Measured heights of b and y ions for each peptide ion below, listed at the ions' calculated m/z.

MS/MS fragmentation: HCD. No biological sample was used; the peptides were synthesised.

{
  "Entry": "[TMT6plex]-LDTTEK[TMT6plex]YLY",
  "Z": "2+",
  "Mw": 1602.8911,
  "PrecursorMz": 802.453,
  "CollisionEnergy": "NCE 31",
  "mz_array": [343.254,458.281,559.329,573.842,655.374,660.377,711.916,789.419,815.486,944.529,1045.577,1146.624,1261.651],
  "intensity_array": [180,500,80,320,759,80,999,240,220,80,100,410,280],
  "ion": ["b1","b2","b3","b6^2+","b7^2+","b4","b8^2+","b5","y4","y5","y6","y7","y8"]
}

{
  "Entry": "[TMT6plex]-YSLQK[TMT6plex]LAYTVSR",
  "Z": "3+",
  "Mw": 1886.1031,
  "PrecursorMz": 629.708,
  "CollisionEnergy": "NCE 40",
  "mz_array": [175.119,262.151,361.219,393.234,462.267,480.266,539.837,583.858,593.350,596.379,625.330,631.897,647.888,696.367,704.430,713.429,721.408,747.946,763.953,809.452,813.487,857.003,1078.666,1166.709,1294.768],
  "intensity_array": [999,145,113,370,210,403,725,81,274,516,226,725,97,306,145,370,274,322,210,290,32,258,32,64,32],
  "ion": ["y1","y2","y3","b1","y4","b2","b5^2+","y8^2+","b3","b6^2+","y5","b7^2+","y9^2+","y6","y10^2+","b8^2+","b4","y11^2+","b9^2+","y7","b10^2+","b11^2+","b5","y8","y9"]
}

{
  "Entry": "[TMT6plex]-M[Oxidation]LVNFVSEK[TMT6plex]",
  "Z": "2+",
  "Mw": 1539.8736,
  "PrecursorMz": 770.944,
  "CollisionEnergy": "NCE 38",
  "mz_array": [376.276,377.206,490.290,505.318,589.358,592.350,691.419,703.401,838.487,850.469,952.530,1036.570,1051.599,1164.683],
  "intensity_array": [829,450,220,320,150,999,420,150,330,70,599,40,270,240],
  "ion": ["y1","b1","b2","y2","b3","y3","y4","b4","y5","b5","y6","b7","y7","y8"]
}

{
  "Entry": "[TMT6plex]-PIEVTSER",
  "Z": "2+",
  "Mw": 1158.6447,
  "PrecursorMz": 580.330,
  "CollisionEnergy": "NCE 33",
  "mz_array": [175.119,304.162,327.223,391.194,440.307,492.241,569.350,591.310,668.418,720.352,769.466,833.436,856.498,985.540],
  "intensity_array": [999,60,20,50,210,80,669,380,350,150,270,110,170,440],
  "ion": ["y1","y2","b1","y3","b2","y4","b3","y5","b4","y6","b5","y7","b6","b7"]
}

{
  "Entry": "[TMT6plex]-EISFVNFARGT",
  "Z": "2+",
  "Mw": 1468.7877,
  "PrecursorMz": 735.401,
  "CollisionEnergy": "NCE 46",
  "mz_array": [177.087,359.213,404.225,472.297,551.294,559.329,665.337,706.397,764.405,805.466,911.473,919.509,998.505,1066.577,1111.589,1137.614],
  "intensity_array": [20,999,80,400,80,889,50,789,50,270,30,240,60,20,60,20],
  "ion": ["y2","b1","y4","b2","y5","b3","y6","b4","y7","b5","y8","b6","y9","b7","y10","b8"]
}

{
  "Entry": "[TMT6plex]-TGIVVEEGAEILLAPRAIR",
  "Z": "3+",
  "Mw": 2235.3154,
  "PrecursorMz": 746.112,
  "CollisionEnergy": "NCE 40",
  "mz_array": [175.119,288.203,306.701,331.218,342.219,359.240,388.239,398.761,455.303,501.323,511.845,515.341,576.367,600.392,611.885,612.394,640.396,683.431,699.460,704.917,769.438,796.515,818.973,828.503,868.507,909.599,925.049,939.549,953.560,957.545,975.067,1014.567,1022.683,1031.609,1085.604,1151.726,1214.647,1222.763,1279.784,1327.731,1408.827,1440.815,1537.870,1636.938,1736.006],
  "intensity_array": [519,40,90,140,80,110,250,70,100,629,240,10,50,999,40,200,270,170,659,150,80,190,120,470,140,190,30,60,160,220,60,280,90,80,200,50,430,20,80,60,40,20,40,40,20],
  "ion": ["y1","y2","y5^2+","b1","y6^2+","y3","b2","y7^2+","y8^2+","b3","y9^2+","y4","y10^2+","b4","y11^2+","y5","y12^2+","y6","b5","y13^2+","y14^2+","y7","y15^2+","b6","y16^2+","y8","y17^2+","b16^2+","y18^2+","b7","b17^2+","b8","y9","b18^2+","b9","y10","b10","y11","y12","b11","y13","b12","y14","y15","y16"]
}

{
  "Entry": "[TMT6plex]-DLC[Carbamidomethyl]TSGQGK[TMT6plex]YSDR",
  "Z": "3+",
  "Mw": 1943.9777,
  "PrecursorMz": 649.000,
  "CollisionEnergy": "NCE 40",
  "mz_array": [175.119,290.146,345.197,377.178,458.281,477.764,540.241,541.793,570.304,613.820,618.312,664.344,703.379,719.360,744.359,784.911,800.901,806.392,828.427,863.413,885.940,897.499,954.521,991.472,1048.493,1082.579,1139.601,1226.633,1327.680,1487.711],
  "intensity_array": [999,40,579,60,280,60,100,20,70,90,280,70,100,160,130,40,350,130,20,120,360,10,80,90,70,10,70,80,70,30],
  "ion": ["y1","y2","b1","y3","b2","y6^2+","y4","y7^2+","y8^2+","y9^2+","b3","y10^2+","b9^2+","b4","y11^2+","b10^2+","y12^2+","b5","b11^2+","b6","b12^2+","y5","y6","b7","b8","y7","y8","y9","y10","y11"]
}

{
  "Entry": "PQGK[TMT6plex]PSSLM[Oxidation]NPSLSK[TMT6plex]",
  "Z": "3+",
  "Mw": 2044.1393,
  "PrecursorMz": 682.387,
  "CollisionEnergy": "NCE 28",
  "mz_array": [226.119,283.140,320.703,376.276,380.742,437.763,463.308,511.281,512.803,576.392,586.321,611.339,640.398,643.342,663.424,691.869,703.382,735.385,760.477,791.927,874.520,911.515,1024.599],
  "intensity_array": [118,29,88,206,264,118,411,59,59,206,382,147,235,764,206,88,147,88,999,59,176,59,29],
  "ion": ["b2","b3","b4^2+","y1","y5^2+","y6^2+","y2","y7^2+","b8^2+","y3","b9^2+","y9^2+","b4","b10^2+","y4","b11^2+","y11^2+","b12^2+","y5","b13^2+","y6","b7","b8"]
}

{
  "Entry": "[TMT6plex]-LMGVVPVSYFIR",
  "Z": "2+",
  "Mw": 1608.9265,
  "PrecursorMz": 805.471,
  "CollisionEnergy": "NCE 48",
  "mz_array": [175.119,288.203,343.254,435.271,474.295,531.316,598.335,630.385,685.367,729.453,784.435,826.506,881.488,925.574,980.556,1012.606,1079.625,1136.646,1267.687],
  "intensity_array": [999,150,939,100,380,979,70,959,60,699,10,10,160,40,40,20,20,50,50],
  "ion": ["y1","y2","b1","y3","b2","b3","y4","b4","y5","b5","y6","b6","y7","b7","y8","b8","y9","y10","y11"]
}

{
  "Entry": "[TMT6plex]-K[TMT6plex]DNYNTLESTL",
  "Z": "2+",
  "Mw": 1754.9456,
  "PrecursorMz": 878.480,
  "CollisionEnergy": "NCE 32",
  "mz_array": [132.102,233.150,320.182,547.306,587.428,597.830,654.372,702.455,718.893,762.409,812.933,816.498,979.561,1093.604,1194.652,1307.736,1436.779],
  "intensity_array": [40,140,40,619,60,999,470,170,879,290,40,70,50,110,90,40,70],
  "ion": ["y1","y2","y3","b5^2+","b1","b6^2+","b7^2+","b2","b8^2+","b9^2+","b10^2+","b3","b4","b5","b6","b7","b8"]
}

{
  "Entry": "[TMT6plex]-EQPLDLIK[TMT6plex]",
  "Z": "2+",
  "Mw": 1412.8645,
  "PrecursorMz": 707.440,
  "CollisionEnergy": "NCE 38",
  "mz_array": [359.213,376.276,487.271,489.360,584.324,602.444,697.408,717.471,812.435,830.555,925.519,927.608,1038.603,1055.666],
  "intensity_array": [909,789,999,320,90,749,140,220,809,80,230,609,240,80],
  "ion": ["b1","y1","b2","y2","b3","y3","b4","y4","b5","y5","b6","y6","b7","y7"]
}

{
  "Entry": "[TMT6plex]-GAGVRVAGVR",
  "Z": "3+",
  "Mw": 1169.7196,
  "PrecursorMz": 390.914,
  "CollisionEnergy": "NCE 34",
  "mz_array": [175.119,251.161,274.187,287.192,329.211,331.209,335.714,358.229,378.746,385.248,402.246,407.256,415.250,420.766,442.775,449.277,498.811,501.314,514.319,813.505,897.547],
  "intensity_array": [949,40,30,30,50,380,470,160,40,150,869,90,929,100,80,999,609,689,370,30,40],
  "ion": ["y1","y5^2+","y2","b1","y6^2+","y3","b5^2+","b2","y7^2+","b6^2+","y4","y8^2+","b3","b7^2+","y9^2+","b8^2+","b9^2+","y5","b4","y8","b8"]
}

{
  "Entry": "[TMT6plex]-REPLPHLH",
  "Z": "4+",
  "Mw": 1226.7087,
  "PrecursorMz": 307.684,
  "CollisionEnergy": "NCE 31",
  "mz_array": [156.077,193.639,252.140,258.161,269.161,306.687,363.229,386.271,406.220,411.755,480.285,503.272,515.314,612.367,725.451],
  "intensity_array": [749,340,40,699,360,999,280,60,130,50,40,110,20,40,40],
  "ion": ["y1","b1^2+","y4^2+","b2^2+","y2","b3^2+","b4^2+","b1","y3","b5^2+","b6^2+","y4","b2","b3","b4"]
}